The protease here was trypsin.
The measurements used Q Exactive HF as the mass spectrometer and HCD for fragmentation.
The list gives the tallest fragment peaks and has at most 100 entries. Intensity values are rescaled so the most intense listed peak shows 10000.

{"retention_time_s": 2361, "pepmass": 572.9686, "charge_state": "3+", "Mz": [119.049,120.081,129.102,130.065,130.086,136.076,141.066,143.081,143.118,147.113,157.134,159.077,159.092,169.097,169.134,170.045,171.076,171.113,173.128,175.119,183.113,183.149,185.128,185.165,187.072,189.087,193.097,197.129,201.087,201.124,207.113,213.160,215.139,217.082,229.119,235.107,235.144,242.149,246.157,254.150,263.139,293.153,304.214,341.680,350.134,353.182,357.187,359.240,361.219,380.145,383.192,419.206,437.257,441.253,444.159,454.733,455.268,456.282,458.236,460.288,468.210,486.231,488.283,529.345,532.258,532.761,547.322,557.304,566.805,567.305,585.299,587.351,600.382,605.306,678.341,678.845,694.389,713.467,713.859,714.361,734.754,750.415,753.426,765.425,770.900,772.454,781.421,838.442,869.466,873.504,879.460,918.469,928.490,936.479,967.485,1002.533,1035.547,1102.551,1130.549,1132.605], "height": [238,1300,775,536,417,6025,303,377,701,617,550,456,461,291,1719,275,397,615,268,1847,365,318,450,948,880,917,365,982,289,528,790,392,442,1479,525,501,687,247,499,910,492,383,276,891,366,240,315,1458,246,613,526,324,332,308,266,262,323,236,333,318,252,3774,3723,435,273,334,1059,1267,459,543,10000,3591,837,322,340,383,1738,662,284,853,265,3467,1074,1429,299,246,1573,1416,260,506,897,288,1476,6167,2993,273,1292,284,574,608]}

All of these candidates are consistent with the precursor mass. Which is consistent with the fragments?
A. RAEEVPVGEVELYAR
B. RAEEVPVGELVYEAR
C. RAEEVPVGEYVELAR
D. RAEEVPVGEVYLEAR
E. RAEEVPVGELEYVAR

C (RAEEVPVGEYVELAR). Per candidate, the matched b and y ions number 16 for A, 16 for B, 20 for C, 17 for D and 17 for E.

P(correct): 0.99
Peak identities:
- immonium Y, 136.076
- internal-LA-CO, 157.134
- internal-GE-CO, 159.077
- internal-VP-CO, 169.134
- y1, 175.119
- internal-LA, 185.128
- internal-GE, 187.072
- internal-VP, 197.129
- internal-AE, 201.087
- internal-EV-CO, 201.124
- internal-EV, 229.119
- b4-NH3++, 235.107
- internal-YV-CO, 235.144
- y2, 246.157
- internal-PVG, 254.150
- internal-YV, 263.139
- b5++, 293.153
- b6++, 341.680
- internal-GEY, 350.134
- b3, 357.187
- y3, 359.240
- internal-PVGE, 383.192
- a4, 458.236
- b4, 486.231
- y4, 488.283
- a5, 557.304
- y10++, 566.805
- y10++ M+1, 567.305
- b5, 585.299
- y5, 587.351
- y6, 750.415
- a7, 753.426
- b7, 781.421
- b8, 838.442
- y7, 879.460
- y8-H2O, 918.469
- y8, 936.479
- b9, 967.485
- y9, 1035.547
- a10, 1102.551
- b10, 1130.549
- y10, 1132.605